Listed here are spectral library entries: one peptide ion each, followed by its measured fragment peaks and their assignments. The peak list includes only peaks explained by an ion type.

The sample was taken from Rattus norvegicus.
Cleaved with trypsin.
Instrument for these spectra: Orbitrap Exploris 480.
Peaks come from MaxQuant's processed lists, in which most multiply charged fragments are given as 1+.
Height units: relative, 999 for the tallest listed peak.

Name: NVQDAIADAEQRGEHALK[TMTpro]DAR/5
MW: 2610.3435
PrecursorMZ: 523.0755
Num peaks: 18
110.07 40 H immonium
159.08 56 int(DA-CO)
175.12 83 y1
186.12 530 a2
187.07 41 int(DA)
214.12 82 b2
244.09 48 int(QD)
246.16 550 y2
315.13 43 int(QDA)
1114.66 55 y7
1584.89 129 y11
1784.96 479 y13
1899.99 421 y14
1954.01 62 y15-NH3
1971.03 999 y15
2084.11 243 y16
2270.18 118 y18
2380.22 71 y19-H2O
Confidence: 99%

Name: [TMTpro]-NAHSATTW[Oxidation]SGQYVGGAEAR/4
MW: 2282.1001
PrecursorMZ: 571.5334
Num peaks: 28
110.07 62 H immonium
136.08 703 Y immonium
145.06 49 int(SG)
158.09 44 y1-NH3
175.12 111 y1
186.09 123 int(GQ)
246.16 171 y2
490.29 87 b2
503.26 137 y5
560.28 999 y6
627.35 171 b3
658.82 53 b10-NH3++
659.35 320 y7
696.37 55 b4-H2O
714.38 201 b4
767.41 130 b5-H2O
785.42 161 b5
822.41 191 y8
868.46 214 b6-H2O
886.47 175 b6
969.51 268 b7-H2O
987.52 153 b7
1171.58 114 b8-H2O
1189.59 141 b8
1258.61 184 b9-H2O
1276.62 63 b9
1333.65 60 b10
1461.70 131 b11
Confidence: 90%

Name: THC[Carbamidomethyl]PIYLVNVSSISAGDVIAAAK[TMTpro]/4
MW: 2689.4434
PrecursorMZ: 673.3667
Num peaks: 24
110.07 195 H immonium
136.08 237 Y immonium
143.08 141 int(AA)
159.08 106 int(SA)
185.13 65 int(IA)
186.12 79 int(VN-CO)
214.12 169 int(VN)
239.11 238 b2
244.09 67 int(AGD)
305.21 111 whole tag
331.12 132 int(SAGD)
399.14 184 b3
443.22 81 b7++
451.32 999 y1
492.75 62 b8++
522.36 827 y2
593.39 579 y3
609.28 168 b5
664.43 607 y4
744.34 72 a6
772.34 334 b6
777.51 184 y5
885.43 182 b7
984.49 218 b8
Confidence: 99%

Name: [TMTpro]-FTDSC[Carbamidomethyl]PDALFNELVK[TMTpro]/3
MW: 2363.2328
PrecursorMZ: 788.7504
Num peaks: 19
120.08 224 F immonium
213.09 487 int(PD)
262.12 77 int(FN)
284.12 247 int(PDA)
305.21 46 whole tag
391.16 71 int(FNE)
451.32 983 y1
452.28 142 b1
550.39 578 y2
553.33 48 b2
663.47 189 y3
668.35 270 b3
737.38 47 b4-H2O
755.38 89 b4
774.50 41 y4-H2O
915.42 999 b5
1127.49 242 b7
1198.54 248 b8
1311.61 49 b9
Confidence: 99%

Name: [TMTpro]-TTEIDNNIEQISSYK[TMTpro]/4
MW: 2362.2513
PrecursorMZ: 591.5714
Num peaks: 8
136.08 999 Y immonium
451.32 650 y1
614.38 70 y2
636.35 370 b3
701.42 105 y3
749.44 89 b4
788.45 132 y4
864.46 80 b5
Confidence: 99%